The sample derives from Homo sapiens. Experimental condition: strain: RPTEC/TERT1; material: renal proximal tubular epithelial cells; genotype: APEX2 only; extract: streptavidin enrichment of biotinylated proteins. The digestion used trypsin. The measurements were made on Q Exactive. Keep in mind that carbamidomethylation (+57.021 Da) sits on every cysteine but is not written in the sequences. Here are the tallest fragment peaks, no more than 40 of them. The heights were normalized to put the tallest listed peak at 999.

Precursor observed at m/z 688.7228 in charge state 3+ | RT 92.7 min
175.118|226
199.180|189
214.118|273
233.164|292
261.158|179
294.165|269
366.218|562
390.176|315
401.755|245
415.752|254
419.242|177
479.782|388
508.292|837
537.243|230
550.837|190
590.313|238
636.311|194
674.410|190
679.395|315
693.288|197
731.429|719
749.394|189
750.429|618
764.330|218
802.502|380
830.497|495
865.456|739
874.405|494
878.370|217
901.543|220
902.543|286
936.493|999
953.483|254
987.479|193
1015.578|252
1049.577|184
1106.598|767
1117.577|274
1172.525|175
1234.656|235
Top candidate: HRPIGIGVQGLADAFILMR
Probability: 99%
Elemental formula: C93H154N28O23S; Precursor mass error: +0.2 ppm; Intensity explained: 66%; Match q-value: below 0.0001; Source protein: Ribonucleoside-diphosphate reductase large subunit (RRM1, P23921); Organism: Homo sapiens; Precursor neutral mass: 2063.147 Da; Residues the ladder does not order: H1-R2, P3-I6, F15-I16, L17-M18
Ion assignments: 175.12 y1+, 419.24 y3+, 679.40 y5+, 750.43 y6+, 865.46 y7+, 936.49 y8+, 1049.58 y9+, 1106.60 y10+, 1234.66 y11+, 294.17 b2+, 674.41 b6+, 731.43 b7+, 366.22 b7++, 830.50 b8+, 415.75 b8++, 479.78 b9++, 1015.58 b10+, 508.29 b10++, 802.50 a8+, 233.16 internal FI-CO, 261.16 internal FI